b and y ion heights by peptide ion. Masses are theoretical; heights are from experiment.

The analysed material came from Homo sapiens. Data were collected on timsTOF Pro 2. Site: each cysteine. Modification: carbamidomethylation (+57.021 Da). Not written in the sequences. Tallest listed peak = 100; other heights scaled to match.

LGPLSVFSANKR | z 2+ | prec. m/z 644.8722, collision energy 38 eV
175.12,8.57 "y1"
303.21,79.98 "y2"
381.25,91.41 "b4"
417.26,83.79 "y3"
468.28,69.53 "b5"
575.33,83.79 "y5"
722.39,100.00 "y6"
821.46,53.32 "y7"
908.49,67.63 "y8"
1021.58,48.56 "y9"
1118.63,26.66 "y10"
1175.65,39.04 "y11"

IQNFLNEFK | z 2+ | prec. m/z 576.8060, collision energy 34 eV
294.18,38.72 "y2"
356.19,26.81 "b3"
423.22,36.60 "y3"
503.26,22.13 "b4"
537.27,68.07 "y4"
650.35,28.93 "y5"
730.39,31.49 "b6"
797.42,67.24 "y6"
911.46,100.00 "y7"
1006.50,39.99 "b8"
1039.52,54.05 "y8"

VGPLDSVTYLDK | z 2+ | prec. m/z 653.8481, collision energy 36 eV
262.14,32.76 "y2"
367.23,35.62 "b4"
482.26,41.94 "b5"
538.29,100.00 "y4"
569.29,60.35 "b6"
639.33,30.47 "y5"
738.40,47.12 "y6"
825.44,43.68 "y7"
932.47,36.21 "b9"
940.46,35.62 "y8"
1053.55,27.00 "y9"
1150.60,64.94 "y10"

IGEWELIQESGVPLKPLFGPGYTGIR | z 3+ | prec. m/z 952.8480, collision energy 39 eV
300.16,53.08 "b3"
345.22,28.91 "y3"
446.27,27.49 "y4"
486.23,56.40 "b4"
589.32,48.34 "y11²⁺"
609.34,42.65 "y5"
615.28,53.56 "b5"
653.37,31.76 "y12²⁺"
666.36,17.07 "y6"
709.91,42.65 "y13²⁺"
728.36,26.54 "b6"
758.44,100.00 "y14²⁺"
763.41,51.17 "y7"
820.43,21.80 "y8"
836.48,45.02 "y16²⁺"
840.45,17.54 "b15²⁺"
841.45,46.44 "b7"
880.00,54.98 "y17²⁺"
944.52,12.79 "y18²⁺"
945.52,42.19 "b17²⁺"
967.50,22.28 "y9"
969.50,28.44 "b8"
1008.55,54.98 "y19²⁺"
1019.06,39.82 "b18²⁺"
1065.09,47.88 "y20²⁺"
1098.55,19.91 "b9"
1121.63,38.38 "y21²⁺"
1177.64,42.65 "y11"
1185.58,19.43 "b10"
1186.15,37.45 "y22²⁺"
1242.60,23.22 "b11"
1279.19,27.03 "y23²⁺"
1305.73,30.81 "y12"
1341.67,25.12 "b12"
1372.23,57.32 "y25²⁺"
1551.81,10.42 "b14"

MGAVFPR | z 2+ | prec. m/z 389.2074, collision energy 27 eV
272.17,18.63 "y2"
359.17,30.15 "b4"
419.24,24.27 "y3"
589.35,16.17 "y5"
646.37,100.00 "y6"

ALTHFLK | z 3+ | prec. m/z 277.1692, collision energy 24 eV
260.20,57.62 "y2"
272.67,100.00 "y4²⁺"
407.27,79.88 "y3"
544.32,6.95 "y4"
645.37,59.72 "y5"

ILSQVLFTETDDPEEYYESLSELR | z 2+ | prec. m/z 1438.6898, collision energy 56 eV
417.25,44.07 "y3"
504.28,76.27 "y4"
541.33,100.00 "b5"
617.36,65.23 "y5"
654.42,66.11 "b6"
704.39,17.80 "y6"
801.49,38.99 "b7"
833.44,47.46 "y7"
902.53,38.99 "b8"
996.50,7.63 "y8"
1031.58,52.54 "b9"
1132.62,55.91 "b10"
1159.56,35.60 "y9"
1247.65,37.28 "b11"
1288.61,54.25 "y10"
1362.68,25.42 "b12"

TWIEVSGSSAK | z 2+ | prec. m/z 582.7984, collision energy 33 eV
288.13,13.43 "b2"
305.18,19.40 "y3"
392.21,17.91 "y4"
401.22,12.19 "b3"
449.24,34.57 "y5"
530.26,25.61 "b4"
536.27,64.70 "y6"
629.33,25.12 "b5"
635.34,31.10 "y7"
764.38,65.43 "y8"
877.46,100.00 "y9"
1063.54,16.92 "y10"

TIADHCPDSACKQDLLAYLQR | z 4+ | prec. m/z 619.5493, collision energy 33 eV
303.18,11.77 "y2"
416.26,46.46 "y3"
455.69,31.76 "b8²⁺"
499.21,16.76 "b9²⁺"
538.26,17.65 "b5"
579.32,22.64 "y4"
650.36,100.00 "y5"
678.79,35.60 "b12²⁺"
698.29,18.82 "b6"
704.37,27.64 "y11²⁺"
763.45,39.11 "y6"
783.41,47.36 "y13²⁺"
800.33,38.82 "b14²⁺"
856.87,39.40 "b15²⁺"
876.53,31.47 "y7"
889.45,26.46 "y15²⁺"
910.37,28.25 "b8"
969.46,35.89 "y16²⁺"
991.56,14.42 "y8"
997.40,17.36 "b9"
1068.44,11.18 "b10"
1119.62,7.65 "y9"
1228.47,12.94 "b11"

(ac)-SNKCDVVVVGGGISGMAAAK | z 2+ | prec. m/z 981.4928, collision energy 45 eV
647.25,100.00 "b5"
845.38,81.93 "b7"
919.47,9.58 "y11"
944.45,60.64 "b8"
1043.52,32.98 "b9"
1117.60,70.21 "y13"